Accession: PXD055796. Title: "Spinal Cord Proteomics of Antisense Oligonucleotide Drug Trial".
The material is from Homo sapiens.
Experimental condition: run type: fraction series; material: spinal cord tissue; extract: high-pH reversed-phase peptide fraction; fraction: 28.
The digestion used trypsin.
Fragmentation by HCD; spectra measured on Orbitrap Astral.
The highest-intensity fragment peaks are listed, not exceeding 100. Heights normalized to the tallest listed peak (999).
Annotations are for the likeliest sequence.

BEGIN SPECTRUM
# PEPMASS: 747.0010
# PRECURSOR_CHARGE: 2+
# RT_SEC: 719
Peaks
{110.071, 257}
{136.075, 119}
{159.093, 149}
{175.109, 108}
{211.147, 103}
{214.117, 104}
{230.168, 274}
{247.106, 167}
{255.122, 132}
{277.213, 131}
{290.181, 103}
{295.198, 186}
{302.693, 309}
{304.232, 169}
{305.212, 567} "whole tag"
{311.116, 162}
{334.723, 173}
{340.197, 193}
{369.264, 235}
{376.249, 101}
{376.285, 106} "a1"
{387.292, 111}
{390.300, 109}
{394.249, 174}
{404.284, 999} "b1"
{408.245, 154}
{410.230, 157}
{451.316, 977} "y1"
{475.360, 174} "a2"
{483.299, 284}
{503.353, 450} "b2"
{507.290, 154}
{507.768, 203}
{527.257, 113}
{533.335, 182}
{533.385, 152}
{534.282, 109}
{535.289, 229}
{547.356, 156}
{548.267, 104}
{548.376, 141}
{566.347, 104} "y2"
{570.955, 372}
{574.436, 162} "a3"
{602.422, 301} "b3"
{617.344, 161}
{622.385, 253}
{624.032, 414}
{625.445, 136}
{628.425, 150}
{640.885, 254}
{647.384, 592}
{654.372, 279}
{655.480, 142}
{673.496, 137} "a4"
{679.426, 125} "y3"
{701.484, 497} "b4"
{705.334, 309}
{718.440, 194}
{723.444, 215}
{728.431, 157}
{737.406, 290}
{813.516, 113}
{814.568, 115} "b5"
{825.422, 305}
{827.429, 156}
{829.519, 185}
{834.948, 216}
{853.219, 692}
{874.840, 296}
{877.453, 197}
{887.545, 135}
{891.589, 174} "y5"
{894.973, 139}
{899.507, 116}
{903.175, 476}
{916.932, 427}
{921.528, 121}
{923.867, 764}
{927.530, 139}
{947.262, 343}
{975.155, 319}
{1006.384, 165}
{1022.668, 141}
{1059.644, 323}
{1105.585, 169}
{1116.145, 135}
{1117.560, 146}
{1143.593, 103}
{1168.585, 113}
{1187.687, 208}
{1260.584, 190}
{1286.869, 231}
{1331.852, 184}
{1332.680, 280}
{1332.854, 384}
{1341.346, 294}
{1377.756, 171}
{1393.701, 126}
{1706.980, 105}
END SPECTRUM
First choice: [+304.2071]-VVVVILDK[+304.2071]
Match confidence: 0.99
PTMs: a TMTpro tag on the N-terminus and a TMTpro tag on K8 | Precursor mass error: -0.7 ppm | Bond coverage: 7 of 7 | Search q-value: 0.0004 | Protein: Mitotic spindle assembly checkpoint protein MAD2B (MAD2L2, Q9UI95) | Location: 83-90 | Organism: Homo sapiens | Measured neutral mass: 1491.987 Da | Order not fixed by the main ion series: none